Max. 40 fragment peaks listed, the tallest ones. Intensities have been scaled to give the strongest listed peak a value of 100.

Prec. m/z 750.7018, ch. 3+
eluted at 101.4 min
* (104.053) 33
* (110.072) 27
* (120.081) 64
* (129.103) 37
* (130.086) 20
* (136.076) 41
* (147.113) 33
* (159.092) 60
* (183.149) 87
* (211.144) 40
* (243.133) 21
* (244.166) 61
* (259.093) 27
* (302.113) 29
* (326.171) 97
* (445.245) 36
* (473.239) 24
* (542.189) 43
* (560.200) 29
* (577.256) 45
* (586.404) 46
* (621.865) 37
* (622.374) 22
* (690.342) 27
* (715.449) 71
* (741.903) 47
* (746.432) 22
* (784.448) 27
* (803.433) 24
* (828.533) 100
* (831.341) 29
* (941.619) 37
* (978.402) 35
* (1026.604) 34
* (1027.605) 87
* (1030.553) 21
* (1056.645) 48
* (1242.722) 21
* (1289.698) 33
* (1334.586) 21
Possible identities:
1. RDENVCNFLEGGLLIGGSDNK (very likely, 90%)
Molecular formula: C94H152N28O34S | Cleavages seen: 8 of 20 | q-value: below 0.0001 | Precursor neutral mass: 2249.084 Da | Order taken from the database: R1-N7, L9-E10, G16-N20
Assigned peaks:
120.08  immonium F
129.10  y1-H2O
130.09  y1-NH3
147.11  y1
577.26  y6
690.34  y7
803.43  y8
831.34  b7
978.40  b8
1030.55  y11
1334.59  b12
Apparently also in the isolation window: EEWDIIEGLIRK, 2+, precursor 750.91. Ions: b2 259.09, b4 560.20, y5 586.40, y6 715.45, y7 828.53, y8 941.62, y9 1056.65, y10 1242.72

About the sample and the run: Organism of origin: Mus musculus. Recorded for this sample: strain: C57BL/10J; extract: SDS lysate, MED FASP LysC and trypsin digest. Proteolysis: trypsin. Instrument used: Q Exactive HF. Fragmentation used: HCD.